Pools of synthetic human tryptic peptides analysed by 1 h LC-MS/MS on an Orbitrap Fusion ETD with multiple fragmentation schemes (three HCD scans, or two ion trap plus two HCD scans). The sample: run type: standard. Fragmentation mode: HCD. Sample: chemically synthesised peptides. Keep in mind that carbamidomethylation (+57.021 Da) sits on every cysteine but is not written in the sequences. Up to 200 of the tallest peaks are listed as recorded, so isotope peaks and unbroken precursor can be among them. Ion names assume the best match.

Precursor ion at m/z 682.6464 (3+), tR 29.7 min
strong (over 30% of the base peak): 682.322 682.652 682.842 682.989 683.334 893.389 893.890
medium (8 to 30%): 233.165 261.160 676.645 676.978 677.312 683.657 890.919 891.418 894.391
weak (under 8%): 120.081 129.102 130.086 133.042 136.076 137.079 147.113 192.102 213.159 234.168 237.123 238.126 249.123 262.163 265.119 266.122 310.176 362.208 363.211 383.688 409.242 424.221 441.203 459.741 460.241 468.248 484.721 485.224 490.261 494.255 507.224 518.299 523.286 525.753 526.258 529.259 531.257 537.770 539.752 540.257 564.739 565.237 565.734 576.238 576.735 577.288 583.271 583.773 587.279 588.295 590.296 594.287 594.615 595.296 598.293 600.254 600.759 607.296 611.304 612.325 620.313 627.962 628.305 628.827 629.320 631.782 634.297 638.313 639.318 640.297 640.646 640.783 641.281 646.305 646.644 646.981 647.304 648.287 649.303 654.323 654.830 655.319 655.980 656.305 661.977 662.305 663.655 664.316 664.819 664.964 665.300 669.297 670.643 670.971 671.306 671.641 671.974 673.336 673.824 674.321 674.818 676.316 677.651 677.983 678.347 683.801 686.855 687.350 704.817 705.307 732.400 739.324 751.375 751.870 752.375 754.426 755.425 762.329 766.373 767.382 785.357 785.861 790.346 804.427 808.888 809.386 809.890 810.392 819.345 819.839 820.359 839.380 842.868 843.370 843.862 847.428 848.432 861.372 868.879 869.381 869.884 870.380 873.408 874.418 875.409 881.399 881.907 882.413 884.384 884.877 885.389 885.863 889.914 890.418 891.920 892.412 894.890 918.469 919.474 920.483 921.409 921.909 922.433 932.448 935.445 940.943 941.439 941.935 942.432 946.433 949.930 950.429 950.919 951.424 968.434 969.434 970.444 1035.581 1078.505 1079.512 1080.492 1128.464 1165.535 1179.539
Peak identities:
y1 +K 147.113
y2 +Y 310.176
y3 +V 409.242
y4 +N 523.286
y5 +D 638.313
y6 +Q 766.373
y6^2 383.688
y7 +D 881.399
y7^2 441.203
y8 +S 968.434
y8^2 484.721
y9 +C 1128.464
y9^2 564.739
y10^2 +A 600.254
y13^2 +RVD 785.357
y14^2 +D 842.868
y15^2 +T 893.389
y16^2 +L 949.930
b2 +FL 261.160
b3 +T 362.208
b6 +DRV 732.400
b7 +D 847.428
b7^2 424.221
b8 +A 918.469
b8^2 459.741
b9 +C 1078.505
b9^2 539.752
b10 +S 1165.535
b10^2 583.271
b11^2 +D 640.783
b12^2 +Q 704.817
b13^2 +D 762.329
b14^2 +N 819.345
b15^2 +V 868.879
y1-H2O 129.102
y1-NH3 130.086
y5-H2O 620.313
y15-H2O^2 884.384
y15-NH3^2 884.877
b11-H2O^2 631.782
a2 233.165
prec-H2O^3 676.645
imm. F 120.081
imm. C(cam) 133.042
imm. Y 136.076
imm. Y M+1 137.079
a2 M+1 234.168
b2 M+1 262.163
b3 M+1 363.211
b8^2 M+1 460.241
y8^2 M+1 485.224
b9^2 M+1 540.257
y9^2 M+1 565.237
y9^2 M+2 565.734
b10^2 M+1 583.773
y10^2 M+1 600.759
y5 M+1 639.318
b11^2 M+1 641.281
prec-H2O^3 M+1 676.978
prec-H2O^3 M+2 677.312
prec-H2O^3 M+3 677.651
y6 M+1 767.382
y13^2 M+1 785.861
y14^2 M+1 843.370
b7 M+1 848.432
b15^2 M+1 869.381
b15^2 M+2 869.884
b15^2 M+3 870.380
y15^2 M+1 893.890
y15^2 M+2 894.391
y15^2 M+3 894.890
b8 M+1 919.474
b8 M+2 920.483
y16^2 M+1 950.429
y8 M+1 969.434
y8 M+2 970.444
b9 M+1 1079.512
Proposed peptide: FLTDRVDACSDQDNVYK
Assignment confidence: very strong, 99%
Molecular formula: C86H132N24O32S
Monoisotopic mass: 2044.9160 Da
Precursor mass error: +0.7 ppm
Matched intensity: 35%
Backbone bonds with an ion: 15 of 16